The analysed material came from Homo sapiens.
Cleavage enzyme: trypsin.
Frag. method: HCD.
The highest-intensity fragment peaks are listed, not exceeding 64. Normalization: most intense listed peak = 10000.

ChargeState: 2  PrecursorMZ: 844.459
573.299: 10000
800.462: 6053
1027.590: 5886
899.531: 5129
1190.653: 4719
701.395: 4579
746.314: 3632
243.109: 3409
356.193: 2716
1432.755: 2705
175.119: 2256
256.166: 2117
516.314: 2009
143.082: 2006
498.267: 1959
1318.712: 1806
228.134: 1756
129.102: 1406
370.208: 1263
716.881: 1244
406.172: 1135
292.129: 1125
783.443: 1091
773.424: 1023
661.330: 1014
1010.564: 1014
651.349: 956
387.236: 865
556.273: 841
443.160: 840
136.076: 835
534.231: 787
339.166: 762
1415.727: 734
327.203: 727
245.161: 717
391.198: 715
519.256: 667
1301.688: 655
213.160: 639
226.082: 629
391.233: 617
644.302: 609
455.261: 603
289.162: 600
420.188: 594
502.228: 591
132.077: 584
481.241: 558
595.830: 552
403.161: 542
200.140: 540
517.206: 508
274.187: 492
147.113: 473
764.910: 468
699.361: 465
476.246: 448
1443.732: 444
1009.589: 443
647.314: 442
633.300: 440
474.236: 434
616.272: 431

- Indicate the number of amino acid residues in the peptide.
  It contains 14 residues.

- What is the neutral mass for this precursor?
  1686.903 Da, calculated as (m/z − 1.00728) × 2.

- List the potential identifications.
  * [Carbamyl]-VINQYQVVKPTAER - high

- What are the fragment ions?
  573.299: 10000 [y(5)]
800.462: 6053 [y(7)]
1027.590: 5886 [y(9)]
899.531: 5129 [y(8)]
1190.653: 4719 [y(10)]
701.395: 4579 [y(6)]
746.314: 3632 [?]
243.109: 3409 [internal-NQ]
356.193: 2716 [internal-INQ]
1432.755: 2705 [y(12)]
175.119: 2256 [y(1)]
256.166: 2117 [b(2)]
516.314: 2009 [?]
143.082: 2006 [b(1)]
498.267: 1959 [b(4)]
1318.712: 1806 [y(11)]
228.134: 1756 [internal-IN]
129.102: 1406 [?]
370.208: 1263 [b(3)]
716.881: 1244 [y(12)++]
406.172: 1135 [internal-NQY]
292.129: 1125 [internal-QY]
783.443: 1091 [y(7)-NH3]
773.424: 1023 [y(13)++]
661.330: 1014 [b(5)]
1010.564: 1014 [y(9)-NH3]
651.349: 956 [y(11)-NH3++]
387.236: 865 [?]
556.273: 841 [y(5)-NH3]
443.160: 840 [?]
136.076: 835 [imm(Y)]
534.231: 787 [internal-NQYQ]
339.166: 762 [?]
1415.727: 734 [y(12)-NH3]
327.203: 727 [internal-QVV]
245.161: 717 [?]
391.198: 715 [internal-YQV]
519.256: 667 [internal-INQY]
1301.688: 655 [y(11)-NH3]
213.160: 639 [?]
226.082: 629 [?]
391.233: 617 [?]
644.302: 609 [b(5)-NH3]
455.261: 603 [?]
289.162: 600 [?]
420.188: 594 [internal-QYQ]
502.228: 591 [?]
132.077: 584 [?]
481.241: 558 [b(4)-NH3]
595.830: 552 [y(10)++]
403.161: 542 [?]
200.140: 540 [internal-IN-CO]
517.206: 508 [?]
274.187: 492 [?]
147.113: 473 [?]
764.910: 468 [y(13)-NH3++]
699.361: 465 [?]
476.246: 448 [y(4)]
1443.732: 444 [?]
1009.589: 443 [y(9)-H2O]
647.314: 442 [?]
633.300: 440 [?]
474.236: 434 [?]
616.272: 431 [?]

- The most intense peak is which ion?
  m/z 573.299 is assigned as y(5), that is, the last 5 residues (PTAER), charge 1+.